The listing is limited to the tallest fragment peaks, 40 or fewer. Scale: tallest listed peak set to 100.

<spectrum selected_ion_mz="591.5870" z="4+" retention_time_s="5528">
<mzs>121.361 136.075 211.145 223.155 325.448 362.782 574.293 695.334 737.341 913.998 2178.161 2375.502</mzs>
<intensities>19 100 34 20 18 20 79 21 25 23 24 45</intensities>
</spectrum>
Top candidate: LPILGICLGHQLIALAYGGEVGR 0.60
Measured neutral mass: 2362.319 Da
Fragment assignments:
ion	m/z
immonium Y	136.075
b2	211.145
y6	574.293

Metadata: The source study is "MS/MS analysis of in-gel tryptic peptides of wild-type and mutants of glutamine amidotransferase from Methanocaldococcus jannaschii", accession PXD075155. Derived from Methanocaldococcus jannaschii. Sample conditions: material: purified recombinant glutamine amidotransferase, in-gel tryptic peptides; genotype: D110N substitution. The digesting enzyme was trypsin. Data acquired on Q Exactive HF.